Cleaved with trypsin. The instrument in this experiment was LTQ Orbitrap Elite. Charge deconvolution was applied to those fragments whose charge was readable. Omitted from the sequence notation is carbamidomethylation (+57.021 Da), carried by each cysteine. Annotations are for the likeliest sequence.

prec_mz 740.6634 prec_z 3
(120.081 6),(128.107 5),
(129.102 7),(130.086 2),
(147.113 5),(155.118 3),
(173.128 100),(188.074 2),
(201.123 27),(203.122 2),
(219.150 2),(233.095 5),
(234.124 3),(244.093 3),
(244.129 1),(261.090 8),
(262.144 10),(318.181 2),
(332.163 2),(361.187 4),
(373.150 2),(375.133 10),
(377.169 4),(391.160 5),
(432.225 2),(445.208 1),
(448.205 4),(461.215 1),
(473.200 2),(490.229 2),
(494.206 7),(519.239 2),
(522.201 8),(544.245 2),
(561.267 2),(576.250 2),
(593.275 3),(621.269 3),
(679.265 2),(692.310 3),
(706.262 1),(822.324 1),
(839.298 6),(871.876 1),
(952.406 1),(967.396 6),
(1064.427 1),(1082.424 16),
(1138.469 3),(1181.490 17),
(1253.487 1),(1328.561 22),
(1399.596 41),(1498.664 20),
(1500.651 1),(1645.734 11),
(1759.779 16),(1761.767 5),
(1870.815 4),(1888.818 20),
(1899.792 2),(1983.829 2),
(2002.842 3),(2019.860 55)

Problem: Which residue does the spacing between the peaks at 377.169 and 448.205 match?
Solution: Difference 71.036, in line with alanine (A) (residue mass 71.037).

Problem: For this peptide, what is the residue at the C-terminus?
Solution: K (lysine).

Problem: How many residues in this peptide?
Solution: A total of 19 residues.

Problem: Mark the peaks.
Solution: 147.113 (y(1) +K) | 377.169 (y(3) +DD) | 448.205 (y(4) +A) | 519.239 (y(5) +A) | 679.265 (y(6) +C) | 839.298 (y(7) +C) | 967.396 (y(8) +K) | 1082.424 (y(9) +D) | 1181.490 (y(10) +V) | 1328.561 (y(11) +F) | 1399.596 (y(12) +A) | 1498.664 (y(13) +V) | 1645.734 (y(14) +F) | 1759.779 (y(15) +N) | 1888.818 (y(16) +E) | 2019.860 (y(17) +M) | 201.123 (b(2) +TV) | 332.163 (b(3) +M) | 129.102 (y(1)-H2O) | 130.086 (y(1)-NH3) | 244.129 (y(2)-H2O) | 871.876 (y(15)-NH3^2+) | 1870.815 (y(16)-H2O) | 2002.842 (y(17)-NH3) | 173.128 (a(2)) | 233.095 (int(ME-CO)) | 244.093 (int(EN)) | 261.090 (int(ME)) | 318.181 (int(FVA)) | 361.187 (int(NFV)) | 373.150 (int(ENF-H2O)) | 375.133 (int(MEN)) | 391.160 (int(ENF)) | 432.225 (int(NFVA)) | 490.229 (int(ENFV)) | 522.201 (int(MENF)) | 120.081 (immonium F)

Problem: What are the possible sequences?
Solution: TVMENFVAFVDKCCAADDK
Posterior probability: 99%

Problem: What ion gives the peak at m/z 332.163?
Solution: mz=332.163; ion=b(3); description=the first 3 residues (TVM), charge 1+

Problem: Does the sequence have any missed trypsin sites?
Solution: 1, on the C-terminal side of K12.

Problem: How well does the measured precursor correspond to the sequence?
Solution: Error in ppm: -0.6 (calculated m/z 740.6638).